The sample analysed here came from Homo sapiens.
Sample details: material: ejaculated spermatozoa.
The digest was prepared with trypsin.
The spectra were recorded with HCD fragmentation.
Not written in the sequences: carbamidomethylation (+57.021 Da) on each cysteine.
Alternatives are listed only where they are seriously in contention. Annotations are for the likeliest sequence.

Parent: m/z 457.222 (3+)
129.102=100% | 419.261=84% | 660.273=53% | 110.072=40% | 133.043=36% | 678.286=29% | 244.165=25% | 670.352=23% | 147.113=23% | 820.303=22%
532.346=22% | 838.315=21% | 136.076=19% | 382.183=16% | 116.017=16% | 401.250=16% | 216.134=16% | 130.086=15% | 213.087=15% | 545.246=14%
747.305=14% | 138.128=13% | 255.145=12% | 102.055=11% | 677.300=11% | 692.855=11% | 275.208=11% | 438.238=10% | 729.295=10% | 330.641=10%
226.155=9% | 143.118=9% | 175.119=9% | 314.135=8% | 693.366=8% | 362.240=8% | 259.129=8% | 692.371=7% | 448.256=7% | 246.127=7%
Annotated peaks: a1 (102.06), y1-H2O (129.10), y1-NH3 (130.09), immonium C(cam) (133.04), immonium Y (136.08), y1 (147.11), int SK (216.13), y2 (275.21), b5-H2O^2 (330.64), y3 (362.24), b3-H2O (382.18), y4-H2O (401.25), y4 (419.26), y5 (532.35), b4-H2O (545.25), b5-H2O (660.27), b5 (678.29), y6 (692.37), b6-H2O (820.30), b6 (838.32)
Match: ENRYDCLGSKK, probability 0.99
Calculated monoisotopic mass: 1368.6456 Da | Explained intensity: 67% | Cleavages seen: 6 of 10 | Protein match: Outer dense fiber protein 1 (ODF1, Q14990) | Protein positions: 155-165 | Species: Homo sapiens | Order taken from the database: E1-D5